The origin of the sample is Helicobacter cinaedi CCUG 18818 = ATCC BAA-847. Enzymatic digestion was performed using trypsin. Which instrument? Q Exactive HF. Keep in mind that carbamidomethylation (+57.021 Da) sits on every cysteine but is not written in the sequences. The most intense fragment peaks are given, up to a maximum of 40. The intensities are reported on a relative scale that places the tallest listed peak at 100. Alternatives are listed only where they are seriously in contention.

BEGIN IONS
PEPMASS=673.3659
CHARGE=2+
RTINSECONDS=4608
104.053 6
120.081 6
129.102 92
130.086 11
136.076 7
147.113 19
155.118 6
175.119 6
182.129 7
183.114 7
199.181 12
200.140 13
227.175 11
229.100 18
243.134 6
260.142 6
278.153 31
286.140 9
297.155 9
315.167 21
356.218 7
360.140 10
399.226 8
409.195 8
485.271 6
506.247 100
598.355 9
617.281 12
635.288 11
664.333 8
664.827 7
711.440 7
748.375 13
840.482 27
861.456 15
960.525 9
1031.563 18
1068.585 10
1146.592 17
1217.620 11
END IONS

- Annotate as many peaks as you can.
  104.053: immonium M
129.102: y1-H2O
130.086: y1-NH3
147.113: y1
182.129: b2-H2O
183.114: b2-NH3
199.181: int. LL-CO
200.140: b2
227.175: int. LL
229.100: int. PM
243.134: int. LE
260.142: y2-H2O
278.153: y2
286.140: int. N[Deamidated]AV
297.155: b3-H2O
315.167: b3
356.218: int. LLE
360.140: int. PMM
399.226: int. N[Deamidated]AVL
409.195: y3
485.271: b5
506.247: y4
598.355: b6
617.281: y5-H2O
635.288: y5
711.440: b7
748.375: y6
840.482: b8
861.456: y7
960.525: y8
1031.563: y9
1068.585: b10
1146.592: y10
1217.620: y11

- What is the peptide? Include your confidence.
  KAN[Deamidated]AVLLEPMMK, probability 99%

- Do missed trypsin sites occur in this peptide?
  Yes, 1: after K1.